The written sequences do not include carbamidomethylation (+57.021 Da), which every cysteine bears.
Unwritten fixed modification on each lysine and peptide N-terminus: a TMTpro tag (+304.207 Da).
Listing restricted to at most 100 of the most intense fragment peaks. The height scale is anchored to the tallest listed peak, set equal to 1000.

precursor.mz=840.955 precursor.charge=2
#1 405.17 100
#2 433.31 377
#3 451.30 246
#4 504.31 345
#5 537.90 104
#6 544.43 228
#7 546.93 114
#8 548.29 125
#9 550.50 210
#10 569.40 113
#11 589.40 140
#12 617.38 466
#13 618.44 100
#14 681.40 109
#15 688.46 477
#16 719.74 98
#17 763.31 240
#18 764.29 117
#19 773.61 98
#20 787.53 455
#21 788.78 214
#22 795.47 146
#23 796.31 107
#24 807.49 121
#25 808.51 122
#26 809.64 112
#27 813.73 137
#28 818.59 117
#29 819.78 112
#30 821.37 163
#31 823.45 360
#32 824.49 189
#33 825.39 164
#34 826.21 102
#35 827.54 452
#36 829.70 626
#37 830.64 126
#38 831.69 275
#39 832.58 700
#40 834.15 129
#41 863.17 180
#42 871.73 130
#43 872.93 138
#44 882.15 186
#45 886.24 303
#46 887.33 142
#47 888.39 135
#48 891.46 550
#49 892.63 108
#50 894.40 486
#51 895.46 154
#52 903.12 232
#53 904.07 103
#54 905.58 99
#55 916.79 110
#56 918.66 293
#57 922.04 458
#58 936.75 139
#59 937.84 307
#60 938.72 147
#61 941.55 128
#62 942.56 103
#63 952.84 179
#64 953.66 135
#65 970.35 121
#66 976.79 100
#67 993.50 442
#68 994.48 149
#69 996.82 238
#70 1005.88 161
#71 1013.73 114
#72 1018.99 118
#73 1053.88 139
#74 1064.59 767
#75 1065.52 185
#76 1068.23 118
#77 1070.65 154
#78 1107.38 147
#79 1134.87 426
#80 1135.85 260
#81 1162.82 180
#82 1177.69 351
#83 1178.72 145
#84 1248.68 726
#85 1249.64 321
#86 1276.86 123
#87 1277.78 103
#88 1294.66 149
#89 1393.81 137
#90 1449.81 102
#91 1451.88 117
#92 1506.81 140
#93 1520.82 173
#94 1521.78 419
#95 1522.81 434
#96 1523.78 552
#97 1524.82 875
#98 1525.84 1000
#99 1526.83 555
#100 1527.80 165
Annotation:
mz,ion
433.31,b(1)
504.31,b(2)
589.40,a(3)
617.38,b(3)
618.44,b(3) iso1
688.46,b(4)
763.31,y(6)
764.29,y(6) iso1
787.53,b(5)
894.40,y(7)
895.46,y(7) iso1
918.66,b(6)
993.50,y(8)
994.48,y(8) iso1
1064.59,y(9)
1065.52,y(9) iso1
1177.69,y(10)
1178.72,y(10) iso1
1248.68,y(11)
1249.64,y(11) iso1
1294.66,b(9)
1393.81,b(10)
1506.81,b(11)
Assignment: QALAVMSCEVLR (prob. 99%)
Mods: only the fixed ones
Calculated mass: 1679.9023 Da
Protein: Coronin-7 (CORO7, P57737)
Protein's organism: Homo sapiens
Neutral mass: 1679.895 Da
Order not shown by the fragments: S7-E9

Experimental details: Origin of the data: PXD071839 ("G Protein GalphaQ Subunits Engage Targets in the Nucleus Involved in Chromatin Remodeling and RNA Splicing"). The sample was obtained from Homo sapiens. Experimental condition: strain: HEK293A; material: cells; extract: streptavidin pulldown of biotinylated proteins; multiplexed conditions: Galphaq(Q209L)-TurboID, Galphaq(wild type)-TurboID, TurboID-CaaX control. Enzyme: trypsin. The instrument was Orbitrap Fusion, and the fragmentation method was CID. Fragments were measured at unit resolution, so match them within 0.5 m/z.